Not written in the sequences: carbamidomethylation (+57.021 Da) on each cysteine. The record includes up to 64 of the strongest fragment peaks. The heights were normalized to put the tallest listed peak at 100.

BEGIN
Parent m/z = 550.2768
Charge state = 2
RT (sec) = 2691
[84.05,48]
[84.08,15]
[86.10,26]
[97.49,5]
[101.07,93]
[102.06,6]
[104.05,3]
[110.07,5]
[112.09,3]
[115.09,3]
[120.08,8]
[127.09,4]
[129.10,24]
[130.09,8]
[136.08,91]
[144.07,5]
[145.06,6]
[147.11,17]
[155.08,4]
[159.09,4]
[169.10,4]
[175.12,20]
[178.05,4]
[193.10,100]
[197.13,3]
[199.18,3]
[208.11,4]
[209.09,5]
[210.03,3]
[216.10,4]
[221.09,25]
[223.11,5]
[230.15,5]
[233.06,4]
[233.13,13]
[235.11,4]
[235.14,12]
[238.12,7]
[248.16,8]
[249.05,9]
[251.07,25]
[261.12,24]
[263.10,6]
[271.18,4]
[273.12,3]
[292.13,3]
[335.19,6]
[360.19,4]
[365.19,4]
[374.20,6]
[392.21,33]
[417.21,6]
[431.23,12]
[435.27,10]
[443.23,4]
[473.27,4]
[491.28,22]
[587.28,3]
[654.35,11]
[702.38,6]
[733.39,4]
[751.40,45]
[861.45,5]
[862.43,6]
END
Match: GYQPYVGSTK 99%
Modified residues: none
Monoisotopic mass: 1098.5346 Da
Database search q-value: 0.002
Neutral mass: 1098.539 Da
Peak annotations:
84.05  immonium Q-NH3
84.08  immonium K-NH3
101.07  immonium Q
129.10  y1-H2O
130.09  y1-NH3
136.08  immonium Y
145.06  internal GS
147.11  y1
193.10  a2
221.09  b2
230.15  y2-H2O
233.13  internal PY-CO
248.16  y2
261.12  internal PY
292.13  internal YQ
335.19  y3
360.19  internal PYV
374.20  y4-H2O
392.21  y4
417.21  internal PYVG
431.23  y8-H2O++
473.27  y5-H2O
491.28  y5
654.35  y6
733.39  y7-H2O
751.40  y7
861.45  y8-H2O
862.43  y8-NH3

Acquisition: The sample: organism: Montipora capitata; material: coral tissue and skeletal matrix. Proteins were subjected to digestion with trypsin. MS/MS on Q Exactive, fragmentation by HCD.